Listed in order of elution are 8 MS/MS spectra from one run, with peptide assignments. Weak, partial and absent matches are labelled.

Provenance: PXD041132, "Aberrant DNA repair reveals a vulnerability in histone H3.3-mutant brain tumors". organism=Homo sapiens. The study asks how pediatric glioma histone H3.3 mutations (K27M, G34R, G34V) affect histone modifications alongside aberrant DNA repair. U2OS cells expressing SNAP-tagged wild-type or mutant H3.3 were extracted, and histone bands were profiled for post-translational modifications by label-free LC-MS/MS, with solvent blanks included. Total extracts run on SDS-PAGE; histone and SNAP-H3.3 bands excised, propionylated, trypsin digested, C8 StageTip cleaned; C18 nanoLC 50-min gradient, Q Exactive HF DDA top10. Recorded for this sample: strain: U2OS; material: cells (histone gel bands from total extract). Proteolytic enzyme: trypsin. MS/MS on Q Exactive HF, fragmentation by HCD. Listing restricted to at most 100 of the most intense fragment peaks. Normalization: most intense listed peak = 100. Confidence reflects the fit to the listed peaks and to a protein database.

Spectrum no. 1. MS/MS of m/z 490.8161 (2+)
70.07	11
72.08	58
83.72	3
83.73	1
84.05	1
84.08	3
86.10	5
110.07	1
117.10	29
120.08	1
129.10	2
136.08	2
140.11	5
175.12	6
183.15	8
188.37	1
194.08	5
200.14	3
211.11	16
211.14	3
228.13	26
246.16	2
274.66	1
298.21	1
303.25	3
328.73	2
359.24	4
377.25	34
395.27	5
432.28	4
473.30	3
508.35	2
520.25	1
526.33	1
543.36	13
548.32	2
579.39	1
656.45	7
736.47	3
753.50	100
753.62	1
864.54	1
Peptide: VQPIK[Propionyl]LAR
Estimated probability: 90%
Also possible: none in contention
Bonds covered: 6 of 7 | From protein: Small ribosomal subunit protein eS28 (RPS28, P62857) | Precursor neutral mass: 979.618 Da | Residues whose order the peaks leave open: V1-Q2
Ions assigned:
175.12: y1
246.16: y2
359.24: y3
543.36: y4
656.45: y5
328.73: y5 2+
753.50: y6
377.25: y6 2+
228.13: b2
526.33: y4-NH3
736.47: y6-NH3
864.54: y7-NH3
211.11: b2-NH3
200.14: a2
183.15: int(PI-CO)
211.14: int(PI)
298.21: int(IK[Propionyl])
395.27: int(PIK[Propionyl])
508.35: int(PIK[Propionyl]L)
579.39: int(PIK[Propionyl]LA)
70.07: Imm-P
72.08: Imm-V
84.05: Imm-Q-NH3
86.10: Imm-L/I

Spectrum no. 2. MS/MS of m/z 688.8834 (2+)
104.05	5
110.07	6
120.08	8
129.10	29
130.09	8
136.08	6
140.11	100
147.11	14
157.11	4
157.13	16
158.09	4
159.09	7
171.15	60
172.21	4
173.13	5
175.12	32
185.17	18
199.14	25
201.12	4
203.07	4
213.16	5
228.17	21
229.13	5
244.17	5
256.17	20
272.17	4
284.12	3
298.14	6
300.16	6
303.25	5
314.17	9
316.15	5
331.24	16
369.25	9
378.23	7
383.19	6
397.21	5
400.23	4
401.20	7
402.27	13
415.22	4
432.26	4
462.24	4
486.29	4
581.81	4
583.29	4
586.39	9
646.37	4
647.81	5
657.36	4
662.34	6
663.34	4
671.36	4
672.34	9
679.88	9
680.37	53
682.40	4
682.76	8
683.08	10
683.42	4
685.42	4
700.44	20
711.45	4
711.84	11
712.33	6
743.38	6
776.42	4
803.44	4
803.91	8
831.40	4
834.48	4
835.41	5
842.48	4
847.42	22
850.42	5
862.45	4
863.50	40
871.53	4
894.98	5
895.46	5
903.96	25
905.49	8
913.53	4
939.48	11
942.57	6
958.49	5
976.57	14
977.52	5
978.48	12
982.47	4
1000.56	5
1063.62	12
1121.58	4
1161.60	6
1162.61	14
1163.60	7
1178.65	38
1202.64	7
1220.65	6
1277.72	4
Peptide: RVSK[Propionyl]ALMASMAR
Estimated probability: 40%
Also possible: none in contention
Precursor neutral mass: 1375.752 Da
Ions assigned:
175.12: y1
850.42: y8
1121.58: y10
1220.65: y11
711.45: b6
842.48: b7
913.53: b8
1000.56: b9
1202.64: b11
157.11: y1-H2O
158.09: y1-NH3
229.13: y2-NH3
679.88: precursor-H2O 2+
680.37: precursor-NH3 2+
104.05: Imm-M

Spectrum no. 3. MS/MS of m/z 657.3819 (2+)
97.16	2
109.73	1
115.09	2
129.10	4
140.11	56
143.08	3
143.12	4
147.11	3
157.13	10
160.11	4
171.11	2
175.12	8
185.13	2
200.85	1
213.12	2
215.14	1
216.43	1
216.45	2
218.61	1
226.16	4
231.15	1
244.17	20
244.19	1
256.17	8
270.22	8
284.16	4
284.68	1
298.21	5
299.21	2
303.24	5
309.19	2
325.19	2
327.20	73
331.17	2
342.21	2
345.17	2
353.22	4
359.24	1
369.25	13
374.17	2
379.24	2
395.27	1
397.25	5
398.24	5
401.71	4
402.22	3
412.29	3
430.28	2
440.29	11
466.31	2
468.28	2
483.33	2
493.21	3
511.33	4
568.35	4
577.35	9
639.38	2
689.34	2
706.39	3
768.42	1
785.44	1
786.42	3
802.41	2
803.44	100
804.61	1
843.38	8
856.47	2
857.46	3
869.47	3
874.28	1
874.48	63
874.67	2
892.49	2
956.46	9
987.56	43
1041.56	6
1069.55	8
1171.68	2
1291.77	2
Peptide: AAK[Propionyl]LAPEFAK[Propionyl]R
Estimated probability: 90%
Also possible: none in contention
Bonds covered: 9 of 10 | From protein: Peroxiredoxin-6 (PRDX6, P30041) | Precursor neutral mass: 1312.749 Da | Residues whose order the peaks leave open: none
Ions assigned:
175.12: y1
359.24: y2
430.28: y3
577.35: y4
706.39: y5
803.44: y6
402.22: y6 2+
874.48: y7
987.56: y8
1171.68: y9
143.08: b2
327.20: b3
440.29: b4
511.33: b5
256.17: b5 2+
342.21: y2-NH3
786.42: y6-NH3
856.47: y7-H2O
857.46: y7-NH3
309.19: b3-H2O
115.09: a2
299.21: a3
412.29: a4
483.33: a5
157.13: int(LA-CO)
185.13: int(LA)
270.22: int(K[Propionyl]L-CO)
298.21: int(K[Propionyl]L)
369.25: int(AK[Propionyl]L)
374.17: int(PEF)
466.31: int(K[Propionyl]LAP)

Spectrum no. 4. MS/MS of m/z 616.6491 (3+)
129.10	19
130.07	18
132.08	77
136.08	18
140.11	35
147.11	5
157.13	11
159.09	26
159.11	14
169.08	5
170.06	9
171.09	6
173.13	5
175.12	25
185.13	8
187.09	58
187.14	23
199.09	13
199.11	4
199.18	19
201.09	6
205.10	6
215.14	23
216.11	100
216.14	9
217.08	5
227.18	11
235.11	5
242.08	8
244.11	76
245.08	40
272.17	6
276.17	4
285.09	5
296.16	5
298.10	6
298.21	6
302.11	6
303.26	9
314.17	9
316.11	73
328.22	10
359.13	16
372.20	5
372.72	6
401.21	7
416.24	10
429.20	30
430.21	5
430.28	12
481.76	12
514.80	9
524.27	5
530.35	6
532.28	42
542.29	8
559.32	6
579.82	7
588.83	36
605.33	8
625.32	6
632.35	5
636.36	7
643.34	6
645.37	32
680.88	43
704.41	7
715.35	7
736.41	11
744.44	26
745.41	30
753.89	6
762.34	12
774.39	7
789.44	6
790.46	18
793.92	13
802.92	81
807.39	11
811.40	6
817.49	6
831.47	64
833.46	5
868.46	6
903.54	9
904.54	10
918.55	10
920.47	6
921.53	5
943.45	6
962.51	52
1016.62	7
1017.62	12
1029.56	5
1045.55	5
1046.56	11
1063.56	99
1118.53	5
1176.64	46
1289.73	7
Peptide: GWDEALLTMSKGEK[Propionyl]AR
Estimated probability: 80%
Also possible: none in contention
Precursor neutral mass: 1846.925 Da
Ions assigned:
175.12: y1
430.28: y3
559.32: y4
744.44: y6
372.72: y6 2+
831.47: y7
416.24: y7 2+
962.51: y8
481.76: y8 2+
1063.56: y9
532.28: y9 2+
1176.64: y10
588.83: y10 2+
1289.73: y11
645.37: y11 2+
680.88: y12 2+
745.41: y13 2+
802.92: y14 2+
244.11: b2
359.13: b3
1045.55: y9-H2O
579.82: y10-H2O 2+
636.36: y11-H2O 2+
736.41: y13-H2O 2+
793.92: y14-H2O 2+
216.11: a2
157.13: int(AL-CO)
185.13: int(AL)
187.14: int(LT-CO)
199.18: int(LL-CO)
201.09: int(EA)
215.14: int(LT)
216.14: int(SK)
227.18: int(LL)
245.08: int(DE)
296.16: int(EK[Propionyl]-H2O)
298.10: int(DEA-H2O)
298.21: int(ALL)
302.11: int(WD)
314.17: int(EK[Propionyl])
316.11: int(DEA)
328.22: int(LLT)
429.20: int(DEAL)
159.09: Imm-W

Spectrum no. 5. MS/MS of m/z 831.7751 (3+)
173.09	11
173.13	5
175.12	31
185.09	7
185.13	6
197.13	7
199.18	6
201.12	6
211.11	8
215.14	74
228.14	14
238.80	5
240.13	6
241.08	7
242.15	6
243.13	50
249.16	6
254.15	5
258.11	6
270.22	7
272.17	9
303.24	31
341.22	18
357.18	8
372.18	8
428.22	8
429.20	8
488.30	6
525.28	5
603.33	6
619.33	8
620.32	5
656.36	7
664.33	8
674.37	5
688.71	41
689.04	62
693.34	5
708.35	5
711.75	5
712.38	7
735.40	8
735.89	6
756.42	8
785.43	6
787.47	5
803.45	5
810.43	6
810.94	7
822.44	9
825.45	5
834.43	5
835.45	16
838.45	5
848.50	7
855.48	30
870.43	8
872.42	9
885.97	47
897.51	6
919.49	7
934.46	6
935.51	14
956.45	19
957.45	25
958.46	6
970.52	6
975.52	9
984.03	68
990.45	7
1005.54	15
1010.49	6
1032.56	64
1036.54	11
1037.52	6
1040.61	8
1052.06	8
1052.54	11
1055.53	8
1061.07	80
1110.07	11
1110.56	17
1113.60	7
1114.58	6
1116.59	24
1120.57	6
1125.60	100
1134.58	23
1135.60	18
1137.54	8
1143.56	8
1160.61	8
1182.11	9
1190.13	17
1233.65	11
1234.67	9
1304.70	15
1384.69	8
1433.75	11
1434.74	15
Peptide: LEEGPPVTTVLTREDGLK[Propionyl]YYR as its M+1 isotope
Estimated probability: 90%
Also possible: none in contention
Bonds covered: 12 of 20 | From protein: Pyruvate dehydrogenase E1 component subunit alpha, somatic form, mitochondrial (PDHA1, P08559) | Precursor neutral mass: 2492.303 Da (M+1 peak) | Residues whose order the peaks leave open: T9-V10, L11-E14, G16-Y20
Ions assigned:
175.12: y1
855.48: y6
970.52: y7
735.40: y11 2+
835.45: y13 2+
885.97: y14 2+
935.51: y15 2+
984.03: y16 2+
1032.56: y17 2+
1061.07: y18 2+
1125.60: y19 2+
1190.13: y20 2+
243.13: b2
372.18: b3
429.20: b4
838.45: y6-NH3
619.33: y9-H2O 2+
975.52: y16-NH3 2+
1052.06: y18-H2O 2+
1052.54: y18-NH3 2+
1116.59: y19-H2O 2+
1005.54: b10-H2O
810.43: b15-H2O 2+
215.14: a2
825.45: precursor-H2O 3+
173.13: int(VT-CO)
197.13: int(PV)
201.12: int(VT)

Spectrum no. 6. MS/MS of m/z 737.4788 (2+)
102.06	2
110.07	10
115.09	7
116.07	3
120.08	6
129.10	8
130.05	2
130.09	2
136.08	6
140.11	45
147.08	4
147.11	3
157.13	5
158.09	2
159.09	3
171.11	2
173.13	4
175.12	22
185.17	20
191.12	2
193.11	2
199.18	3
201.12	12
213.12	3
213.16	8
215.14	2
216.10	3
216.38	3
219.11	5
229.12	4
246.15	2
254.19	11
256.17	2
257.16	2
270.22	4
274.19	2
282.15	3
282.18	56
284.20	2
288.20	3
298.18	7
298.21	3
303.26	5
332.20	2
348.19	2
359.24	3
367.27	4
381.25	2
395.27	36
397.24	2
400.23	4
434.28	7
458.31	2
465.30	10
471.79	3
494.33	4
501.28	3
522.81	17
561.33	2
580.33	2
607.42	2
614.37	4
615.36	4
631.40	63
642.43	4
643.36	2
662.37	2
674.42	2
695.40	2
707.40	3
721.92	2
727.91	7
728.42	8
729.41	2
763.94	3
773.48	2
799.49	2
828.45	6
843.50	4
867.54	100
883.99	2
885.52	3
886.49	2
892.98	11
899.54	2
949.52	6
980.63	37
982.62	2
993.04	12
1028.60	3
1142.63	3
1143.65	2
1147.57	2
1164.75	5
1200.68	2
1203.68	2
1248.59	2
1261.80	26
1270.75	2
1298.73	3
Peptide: VLPK[Propionyl]LPQK[Propionyl]VALR
Estimated probability: 90%
Also possible: none in contention
Bonds covered: 9 of 11 | From protein: Arf-GAP with SH3 domain, ANK repeat and PH domain-containing protein 1 (ASAP1, Q9ULH1) | Precursor neutral mass: 1472.943 Da | Residues whose order the peaks leave open: V1-L2, P6-Q7
Ions assigned:
175.12: y1
288.20: y2
359.24: y3
458.31: y4
642.43: y5
867.54: y7
434.28: y7 2+
980.63: y8
1164.75: y9
1261.80: y10
631.40: y10 2+
213.16: b2
494.33: b4
607.42: b5
158.09: y1-NH3
185.17: a2
171.11: int(VA)
254.19: int(PK[Propionyl]-CO)
270.22: int(K[Propionyl]L-CO)
282.18: int(PK[Propionyl])
284.20: int(K[Propionyl]V)
298.21: int(K[Propionyl]L)
395.27: int(LPK[Propionyl])

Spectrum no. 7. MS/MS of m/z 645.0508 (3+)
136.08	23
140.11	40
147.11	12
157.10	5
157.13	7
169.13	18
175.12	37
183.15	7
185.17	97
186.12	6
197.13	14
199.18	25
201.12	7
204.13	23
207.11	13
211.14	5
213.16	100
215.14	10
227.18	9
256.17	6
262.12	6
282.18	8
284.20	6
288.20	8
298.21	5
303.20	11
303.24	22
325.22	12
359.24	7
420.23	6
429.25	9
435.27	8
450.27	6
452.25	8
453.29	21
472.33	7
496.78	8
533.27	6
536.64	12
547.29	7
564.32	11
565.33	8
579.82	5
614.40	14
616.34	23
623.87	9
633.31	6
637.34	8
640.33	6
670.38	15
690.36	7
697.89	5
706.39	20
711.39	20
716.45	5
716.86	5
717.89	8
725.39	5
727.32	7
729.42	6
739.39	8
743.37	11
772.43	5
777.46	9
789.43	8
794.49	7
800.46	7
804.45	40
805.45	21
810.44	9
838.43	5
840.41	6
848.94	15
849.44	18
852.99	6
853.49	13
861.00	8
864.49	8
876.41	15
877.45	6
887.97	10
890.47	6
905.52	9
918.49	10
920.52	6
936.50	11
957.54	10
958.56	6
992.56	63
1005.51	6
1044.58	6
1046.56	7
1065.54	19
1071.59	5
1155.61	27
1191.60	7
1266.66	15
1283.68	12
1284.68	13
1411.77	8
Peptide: VLIPVKQYPK[Propionyl]FNFVGK
Estimated probability: 90%
Also possible: none in contention
Bonds covered: 12 of 15 | Precursor neutral mass: 1932.131 Da | Residues whose order the peaks leave open: V1-L2, P4-V5, P9-K10
Ions assigned:
147.11: y1
204.13: y2
303.20: y3
450.27: y4
564.32: y5
711.39: y6
992.56: y8
496.78: y8 2+
1155.61: y9
1283.68: y10
1411.77: y11
706.39: y11 2+
804.45: y13 2+
536.64: y13 3+
861.00: y14 2+
213.16: b2
186.12: y2-H2O
547.29: y5-NH3
1266.66: y10-NH3
185.17: a2
325.22: int(PVK)
429.25: int(PK[Propionyl]F)
453.29: int(PVKQ)
616.34: int(PVKQY)
690.36: int(PK[Propionyl]FNF)
789.43: int(PK[Propionyl]FNFV)
136.08: Imm-Y
1284.68: y10 13C

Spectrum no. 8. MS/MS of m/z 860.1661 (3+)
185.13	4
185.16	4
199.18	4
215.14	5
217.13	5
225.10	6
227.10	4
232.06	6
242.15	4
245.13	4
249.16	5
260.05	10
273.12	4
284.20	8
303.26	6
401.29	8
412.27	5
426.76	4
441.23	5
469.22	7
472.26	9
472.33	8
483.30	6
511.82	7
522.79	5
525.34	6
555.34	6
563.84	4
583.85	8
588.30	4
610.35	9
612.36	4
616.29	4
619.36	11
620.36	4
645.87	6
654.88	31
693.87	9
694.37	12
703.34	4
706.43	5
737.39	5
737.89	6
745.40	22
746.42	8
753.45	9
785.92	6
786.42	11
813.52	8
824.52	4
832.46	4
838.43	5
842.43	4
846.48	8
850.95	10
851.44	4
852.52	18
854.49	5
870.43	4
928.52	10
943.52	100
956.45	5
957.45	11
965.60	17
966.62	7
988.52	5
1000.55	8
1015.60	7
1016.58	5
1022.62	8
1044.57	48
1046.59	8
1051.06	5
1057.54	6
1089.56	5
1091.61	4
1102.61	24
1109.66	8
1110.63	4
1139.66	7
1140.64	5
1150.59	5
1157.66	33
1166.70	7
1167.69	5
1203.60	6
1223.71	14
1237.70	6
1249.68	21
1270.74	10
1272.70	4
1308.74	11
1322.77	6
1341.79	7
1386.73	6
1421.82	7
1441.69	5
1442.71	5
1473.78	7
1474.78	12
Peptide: AK[Propionyl]RPLMVLGSQALLTPTSADK[Propionyl]LR
Estimated probability: 90%
Also possible: none in contention
Bonds covered: 12 of 22 | From protein: 2-hydroxyacyl-CoA lyase 2 (ILVBL, A1L0T0) | Precursor neutral mass: 2577.476 Da | Residues whose order the peaks leave open: A1-R3, P4-M6, T17-R23
Ions assigned:
846.48: y7
943.52: y8
472.26: y8 2+
1044.57: y9
522.79: y9 2+
1157.66: y10
1270.74: y11
1341.79: y12
412.27: b3
753.45: b6
852.52: b7
426.76: b7 2+
965.60: b8
483.30: b8 2+
1022.62: b9
511.82: b9 2+
1109.66: b10
555.34: b10 2+
1237.70: b11
619.36: b11 2+
1308.74: b12
654.88: b12 2+
1421.82: b13
1139.66: y10-H2O
1140.64: y10-NH3
610.35: b11-H2O 2+
645.87: b12-H2O 2+
824.52: a7
854.49: precursor-NH3 3+
185.13: int(AL)
215.14: int(LT)
273.12: int(GSQ)